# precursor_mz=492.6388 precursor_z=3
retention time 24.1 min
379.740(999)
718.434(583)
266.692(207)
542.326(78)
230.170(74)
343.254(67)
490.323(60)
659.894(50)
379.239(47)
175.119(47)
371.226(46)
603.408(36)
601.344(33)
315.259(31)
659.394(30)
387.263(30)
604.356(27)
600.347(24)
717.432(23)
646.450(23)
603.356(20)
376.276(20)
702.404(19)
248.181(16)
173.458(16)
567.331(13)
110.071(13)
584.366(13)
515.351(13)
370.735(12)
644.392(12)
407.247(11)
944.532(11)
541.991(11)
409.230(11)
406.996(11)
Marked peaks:
175.119	y1
266.692	y2^2
379.740	y4^2
567.331	y7^2
343.254	b1
490.323	b2
603.408	b3
718.434	b4
944.532	b6
515.351	y2-NH3
644.392	y3-NH3
370.735	y4-H2O^2
371.226	y4-NH3^2
315.259	a1
230.170	whole tag
Possible peptides:
1. [TMT6plex]-IFLDPEK[TMT6plex]R 0.99
Modifications: a TMT 6/10/11-plex tag on the N-terminus and a TMT 6/10/11-plex tag on K7; Calculated mass: 1474.8913 Da; Mass error: +2.2 ppm; Explained intensity: 81%; Bond coverage: 6 of 7; Protein's organism: Homo sapiens

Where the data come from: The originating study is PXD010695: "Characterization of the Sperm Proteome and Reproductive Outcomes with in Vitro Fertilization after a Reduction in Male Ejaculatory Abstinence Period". Derived from Homo sapiens. Sample details: material: sperm from semen; clinical group: normal. Protease: trypsin. The instrument in this experiment was Orbitrap Fusion; ions were fragmented by HCD.